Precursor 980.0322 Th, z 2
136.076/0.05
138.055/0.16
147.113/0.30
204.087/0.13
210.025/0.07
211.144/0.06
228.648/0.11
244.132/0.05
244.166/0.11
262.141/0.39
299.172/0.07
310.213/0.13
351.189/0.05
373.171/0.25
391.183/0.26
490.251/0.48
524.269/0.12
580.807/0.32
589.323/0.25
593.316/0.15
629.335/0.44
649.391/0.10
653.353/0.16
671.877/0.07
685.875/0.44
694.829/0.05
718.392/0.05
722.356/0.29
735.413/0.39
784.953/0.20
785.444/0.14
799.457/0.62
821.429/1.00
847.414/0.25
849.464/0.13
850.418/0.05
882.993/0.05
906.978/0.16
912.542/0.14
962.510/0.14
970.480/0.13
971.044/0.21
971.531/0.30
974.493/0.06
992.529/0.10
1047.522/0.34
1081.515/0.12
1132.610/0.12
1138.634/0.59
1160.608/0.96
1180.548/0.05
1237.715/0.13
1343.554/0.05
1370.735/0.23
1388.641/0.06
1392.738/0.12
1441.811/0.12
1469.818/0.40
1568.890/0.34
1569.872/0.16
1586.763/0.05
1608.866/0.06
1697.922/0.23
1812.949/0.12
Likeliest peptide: GHRIEEVPELPLVVEDK
Estimated confidence: confident
Chemical formula: C87H143N23O28
Mass error: +1.3 ppm
Share of listed intensity explained: 81%
Bonds covered: 13 of 16
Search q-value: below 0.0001
Neutral mass: 1958.050 Da
Annotated peaks:
147.113 → y1
211.144 → internal-LP
244.132 → y2-H2O
262.141 → y2
310.213 → internal-PLV
351.189 → b3
373.171 → y3-H2O
391.183 → y3
490.251 → y4
524.269 → b9++
580.807 → b10++
589.323 → y5
593.316 → b5
629.335 → b11++
649.391 → internal-PELPLV
653.353 → internal-PLVVED
685.875 → b12++
722.356 → b6
735.413 → b13++
784.953 → b14++
799.457 → y7
821.429 → b7
849.464 → b15++
882.993 → y15++
906.978 → b16++
912.542 → y8
971.531 → prec-NH3++
1047.522 → b9
1132.610 → a10
1138.634 → y10
1160.608 → b10
1237.715 → y11
1370.735 → b12
1441.811 → a13
1469.818 → b13
1568.890 → b14
1608.866 → y14
1697.922 → b15
1812.949 → b16

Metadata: Sample origin: Mus musculus. Recorded for this sample: material: primary hepatocytes; genotype: liver-specific Cluh knockout. Enzyme used for proteolysis: trypsin. Spectra were acquired by HCD fragmentation; the instrument was Q Exactive.